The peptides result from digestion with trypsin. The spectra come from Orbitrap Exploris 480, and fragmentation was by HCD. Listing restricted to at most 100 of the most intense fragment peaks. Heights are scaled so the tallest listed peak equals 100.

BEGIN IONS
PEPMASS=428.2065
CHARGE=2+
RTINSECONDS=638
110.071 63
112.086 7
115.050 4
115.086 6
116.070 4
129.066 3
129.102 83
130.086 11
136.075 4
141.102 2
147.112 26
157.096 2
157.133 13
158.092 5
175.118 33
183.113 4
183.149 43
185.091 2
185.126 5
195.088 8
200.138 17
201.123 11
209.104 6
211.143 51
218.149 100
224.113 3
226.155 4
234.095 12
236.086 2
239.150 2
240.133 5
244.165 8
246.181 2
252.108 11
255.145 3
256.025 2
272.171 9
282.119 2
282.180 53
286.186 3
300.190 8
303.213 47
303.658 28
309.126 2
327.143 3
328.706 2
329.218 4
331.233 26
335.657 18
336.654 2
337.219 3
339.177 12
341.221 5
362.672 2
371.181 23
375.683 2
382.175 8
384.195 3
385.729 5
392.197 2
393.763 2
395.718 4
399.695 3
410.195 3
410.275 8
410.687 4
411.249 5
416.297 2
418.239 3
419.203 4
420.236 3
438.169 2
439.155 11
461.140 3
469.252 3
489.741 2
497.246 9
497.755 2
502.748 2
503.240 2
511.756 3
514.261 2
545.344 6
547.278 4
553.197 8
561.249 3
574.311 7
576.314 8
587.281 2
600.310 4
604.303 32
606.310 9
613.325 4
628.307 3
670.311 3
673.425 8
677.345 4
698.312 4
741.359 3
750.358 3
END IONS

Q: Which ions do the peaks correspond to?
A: 175.118 = y1+ +R, 303.213 = y2+ +K, 418.239 = y3+ +D, 547.278 = y4+ +E, 604.303 = y5+ +G, 741.359 = y6+ +H, 371.181 = y6++, 399.695 = y7++ +G, 115.050 = b2+ +GG, 252.108 = b3+ +H, 309.126 = b4+ +G, 438.169 = b5+ +E, 553.197 = b6+ +D, 158.092 = y1-NH3+, 286.186 = y2-NH3+, 587.281 = y5-NH3+, 362.672 = y6-NH3++, 234.095 = b3-H2O+, 224.113 = a3+, 419.203 = prec-H2O++, 439.155 = internal HGED, 110.071 = H immonium, 112.086 = R-NH3 immonium

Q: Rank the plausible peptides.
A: GGHGEDKR - confident